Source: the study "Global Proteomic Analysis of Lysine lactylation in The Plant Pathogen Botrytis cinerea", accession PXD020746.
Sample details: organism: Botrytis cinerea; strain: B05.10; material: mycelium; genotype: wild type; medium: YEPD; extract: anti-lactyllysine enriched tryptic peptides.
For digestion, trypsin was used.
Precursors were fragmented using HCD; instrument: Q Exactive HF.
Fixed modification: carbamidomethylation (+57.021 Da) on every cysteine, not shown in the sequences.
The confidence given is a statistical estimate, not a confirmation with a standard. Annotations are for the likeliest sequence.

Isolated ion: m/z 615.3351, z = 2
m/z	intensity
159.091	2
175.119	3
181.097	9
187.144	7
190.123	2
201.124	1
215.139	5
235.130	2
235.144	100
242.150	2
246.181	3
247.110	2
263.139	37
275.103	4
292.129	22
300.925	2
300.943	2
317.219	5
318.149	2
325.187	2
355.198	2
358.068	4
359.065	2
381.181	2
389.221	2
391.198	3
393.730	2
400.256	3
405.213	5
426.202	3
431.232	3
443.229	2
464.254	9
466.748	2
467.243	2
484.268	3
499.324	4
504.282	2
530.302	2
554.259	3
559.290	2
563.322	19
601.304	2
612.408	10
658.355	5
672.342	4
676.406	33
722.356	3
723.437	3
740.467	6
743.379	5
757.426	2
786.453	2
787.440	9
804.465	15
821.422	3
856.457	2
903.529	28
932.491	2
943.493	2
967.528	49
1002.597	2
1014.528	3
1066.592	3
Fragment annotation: 246.181 [y2 +VK], 317.219 [y3 +A], 464.254 [y4 +M[Oxidation]], 563.322 [y5 +V], 676.406 [y6 +I], 804.465 [y7 +Q], 967.528 [y8 +Y], 484.268 [y8++], 1066.592 [y9 +V], 263.139 [b2 +YV], 426.202 [b3 +Y], 554.259 [b4 +Q], 400.256 [y4-CH4SO], 499.324 [y5-CH4SO], 612.408 [y6-CH4SO], 740.467 [y7-CH4SO], 787.440 [y7-NH3], 903.529 [y8-CH4SO], 1002.597 [y9-CH4SO], 235.144 [a2], 242.150 [internal QI], 247.110 [internal VM[Oxidation]], 292.129 [internal YQ], 318.149 [internal VM[Oxidation]A], 391.198 [internal VYQ], 405.213 [internal YQI], 431.232 [internal IVM[Oxidation]A], 504.282 [internal VYQI]
Putative peptide: YVYQIVM[Oxidation]AVK
Estimated probability: 0.99
PTMs: oxidation on M7; Chemical formula: C58H92N12O15S; Calculated mass: 1228.6526 Da; Precursor error: +2.5 ppm; Intensity explained: 79%; Backbone bonds with an ion: 8 of 9; Measured neutral mass: 1228.656 Da; Order not fixed by the main ion series: V9-K10